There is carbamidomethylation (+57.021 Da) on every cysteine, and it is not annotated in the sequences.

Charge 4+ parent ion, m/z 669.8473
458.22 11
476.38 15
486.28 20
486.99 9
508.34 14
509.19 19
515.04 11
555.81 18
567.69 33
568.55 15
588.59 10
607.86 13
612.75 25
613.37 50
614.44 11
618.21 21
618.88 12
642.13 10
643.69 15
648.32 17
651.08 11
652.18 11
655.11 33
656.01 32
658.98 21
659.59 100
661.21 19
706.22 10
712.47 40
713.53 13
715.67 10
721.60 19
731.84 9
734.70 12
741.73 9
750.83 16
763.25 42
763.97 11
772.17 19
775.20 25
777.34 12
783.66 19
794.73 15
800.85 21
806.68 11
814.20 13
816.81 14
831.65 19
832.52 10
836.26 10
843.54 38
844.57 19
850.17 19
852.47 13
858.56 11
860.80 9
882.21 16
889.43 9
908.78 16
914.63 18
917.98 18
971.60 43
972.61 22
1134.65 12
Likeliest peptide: (+43.01)-ADVKREGTDLSIITYGAMVHESLK
Assignment confidence: 50%
Other possibilities: ADVK(+43.01)REGTDLSIITYGAMVHESLK, 15%
Measured neutral mass: 2675.360 Da
Annotated peaks (best match): 476.38 = y4; 712.47 = y6 +VH; 843.54 = y7 +M; 914.63 = y8 +A; 971.60 = y9 +G; 1134.65 = y10 +Y; 775.20 = y14^2; 831.65 = y15^2 +L; 508.34 = b9^2; 721.60 = b13^2; 772.17 = b14^2 +T; 882.21 = b16^2 +YG; 613.37 = y5 or b5; 713.53 = y6 isotope; 844.57 = y7 isotope; 972.61 = y9 isotope

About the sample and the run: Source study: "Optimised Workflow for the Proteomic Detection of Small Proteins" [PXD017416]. Sample species: Bacillus subtilis subsp. subtilis str. 168. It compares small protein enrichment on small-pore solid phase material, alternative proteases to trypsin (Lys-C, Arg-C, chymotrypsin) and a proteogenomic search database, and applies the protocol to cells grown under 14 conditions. The sample: strain: 168 trp+; material: cells; extract: Lys-C digest; method: LTQ Orbitrap Elite, CID. Digestion: trypsin. Tandem mass spectra were obtained by CID. Fragments were measured at unit resolution, so match them within 0.5 m/z.